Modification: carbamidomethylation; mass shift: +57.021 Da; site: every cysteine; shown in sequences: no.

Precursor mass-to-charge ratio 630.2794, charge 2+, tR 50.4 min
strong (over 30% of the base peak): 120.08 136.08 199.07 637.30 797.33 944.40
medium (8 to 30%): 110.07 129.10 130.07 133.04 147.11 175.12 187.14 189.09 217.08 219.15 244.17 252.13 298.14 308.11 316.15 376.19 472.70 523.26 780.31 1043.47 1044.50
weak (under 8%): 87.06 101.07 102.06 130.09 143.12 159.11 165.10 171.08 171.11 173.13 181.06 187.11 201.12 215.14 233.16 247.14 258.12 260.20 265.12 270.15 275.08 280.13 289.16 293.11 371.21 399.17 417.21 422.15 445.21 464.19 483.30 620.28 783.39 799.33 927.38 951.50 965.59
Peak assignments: 87.06 -> N immonium, 102.06 -> a1, 120.08 -> F immonium, 133.04 -> C(cam) immonium, 159.11 -> int(SV-CO), 175.12 -> y1, 187.11 -> int(SV), 189.09 -> a2, 199.07 -> b2-H2O, 217.08 -> b2, 219.15 -> int(VF-CO), 247.14 -> int(VF), 275.08 -> int(CN), 289.16 -> y2, 298.14 -> b3-H2O, 308.11 -> int(FC), 316.15 -> b3, 376.19 -> y3, 399.17 -> y6^2, 422.15 -> int(FCN), 445.21 -> b4-H2O, 464.19 -> y7-NH3^2, 472.70 -> y7^2, 523.26 -> y4, 620.28 -> y5-NH3, 637.30 -> y5, 780.31 -> y6-NH3, 797.33 -> y6, 927.38 -> y7-NH3, 944.40 -> y7, 1043.47 -> y8
Peptide matches:
  ESVFCNFSNR (very high, 99%)
Chemical formula: C53H78N16O18S
Precursor mass error: +3.3 ppm
Intensity explained: 69%
Bonds covered: 8 of 9
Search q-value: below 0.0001
From protein: Calcyclin-binding protein (103317197, A0A7M7HEU3)
Position in protein: 101-110
Organism: Nasonia vitripennis
Precursor neutral mass: 1258.544 Da

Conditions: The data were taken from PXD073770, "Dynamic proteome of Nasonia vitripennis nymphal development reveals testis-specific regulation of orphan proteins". Organism: Nasonia vitripennis. enzyme=trypsin. Instrument: Q Exactive HF.